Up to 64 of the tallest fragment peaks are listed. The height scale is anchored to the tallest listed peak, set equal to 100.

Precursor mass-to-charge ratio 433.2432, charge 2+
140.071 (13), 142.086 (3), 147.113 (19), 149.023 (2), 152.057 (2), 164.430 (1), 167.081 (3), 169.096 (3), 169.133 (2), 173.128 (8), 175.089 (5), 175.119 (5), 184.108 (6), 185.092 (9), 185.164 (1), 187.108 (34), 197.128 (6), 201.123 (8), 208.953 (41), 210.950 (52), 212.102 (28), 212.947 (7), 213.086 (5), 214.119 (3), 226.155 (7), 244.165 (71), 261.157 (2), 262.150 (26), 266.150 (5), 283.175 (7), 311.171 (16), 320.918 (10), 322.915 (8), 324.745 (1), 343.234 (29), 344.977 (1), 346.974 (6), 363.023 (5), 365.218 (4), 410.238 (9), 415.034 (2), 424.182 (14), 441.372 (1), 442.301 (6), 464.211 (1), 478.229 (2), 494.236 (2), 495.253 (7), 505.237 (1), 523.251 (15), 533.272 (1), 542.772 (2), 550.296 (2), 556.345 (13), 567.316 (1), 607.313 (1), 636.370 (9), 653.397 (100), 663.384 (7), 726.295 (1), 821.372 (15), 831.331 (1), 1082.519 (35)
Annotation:
ion	m/z
y1 +K	147.113
y2 +P	244.165
y3 +V	343.234
y4 +V	442.301
y5 +N	556.345
y6 +P	653.397
b2 +[Gln->pyro-Glu]-QT	213.086
b4 +PN	424.182
b5 +V	523.251
y2-H2O	226.155
y6-NH3	636.370
b5-H2O	505.237
a2	185.092
a5	495.253
int(VP-CO)	169.133
int(PN-CO)	184.108
int(VP)	197.128
int(PN)	212.102
int(NV)	214.119
int(PNV)	311.171
int(PNVV)	410.238
Candidate: [Gln->pyro-Glu]-QTPNVVPK
Reliability: 0.99
Formula: C39H64N10O12
Neutral mass: 864.472 Da
Stretches of unproven order: Q1-T2

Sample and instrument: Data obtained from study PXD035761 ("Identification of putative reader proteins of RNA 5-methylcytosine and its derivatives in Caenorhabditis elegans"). The sample was sourced from Caenorhabditis elegans. Sample conditions: material: whole worm lysate, RNA bait pulldown; time: gravid adult; medium: NGM plates with E. coli HB101. Enzymatic digestion was performed using trypsin. MS used: Q Exactive. Fragments with a clear isotope pattern were recalculated as singly charged ions.